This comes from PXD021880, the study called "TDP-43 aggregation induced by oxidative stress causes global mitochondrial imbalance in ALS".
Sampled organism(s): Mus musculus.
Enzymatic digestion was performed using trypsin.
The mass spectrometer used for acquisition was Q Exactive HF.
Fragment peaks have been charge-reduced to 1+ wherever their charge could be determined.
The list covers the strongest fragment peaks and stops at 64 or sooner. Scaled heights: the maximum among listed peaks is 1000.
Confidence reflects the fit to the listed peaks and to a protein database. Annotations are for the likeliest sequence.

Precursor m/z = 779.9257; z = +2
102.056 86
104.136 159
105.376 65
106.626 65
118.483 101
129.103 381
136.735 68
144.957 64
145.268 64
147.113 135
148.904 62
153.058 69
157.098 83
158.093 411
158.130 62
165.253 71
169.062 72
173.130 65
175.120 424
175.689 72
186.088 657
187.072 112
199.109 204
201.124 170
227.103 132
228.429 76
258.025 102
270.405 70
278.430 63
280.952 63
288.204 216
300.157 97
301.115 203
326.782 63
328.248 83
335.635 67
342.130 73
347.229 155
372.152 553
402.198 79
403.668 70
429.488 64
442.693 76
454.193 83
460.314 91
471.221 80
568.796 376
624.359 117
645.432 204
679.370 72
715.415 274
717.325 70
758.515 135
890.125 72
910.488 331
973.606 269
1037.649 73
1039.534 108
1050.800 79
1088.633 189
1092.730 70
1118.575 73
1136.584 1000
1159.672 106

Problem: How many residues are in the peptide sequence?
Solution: 14 residues in total.

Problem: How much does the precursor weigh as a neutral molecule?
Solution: The m/z less the proton mass (1.00728), all multiplied by 2, is 1557.837 Da.

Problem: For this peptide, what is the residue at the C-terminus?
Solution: K (lysine).

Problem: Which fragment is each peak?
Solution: a2 129.103; y8 973.606; y5 645.432; y9 1088.633; y3 347.229; y6 758.515; y1 147.113; y10 1159.672; y4 460.314; imm E 102.056; b2 157.098; b5-NH3 454.193; b5 471.221

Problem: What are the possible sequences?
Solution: VGENADSQIK(cam)LSIK (prob. 0.90)

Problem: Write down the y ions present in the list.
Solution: y1, y3, y4, y5, y6, y8, y9 and y10.

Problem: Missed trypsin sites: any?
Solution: No missed cleavages.

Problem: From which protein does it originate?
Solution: Histone H1.0 (H1-0, P10922), residues 60 to 73 (not unique: other genes encoding it, 1).

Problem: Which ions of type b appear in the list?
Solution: b2 and b5.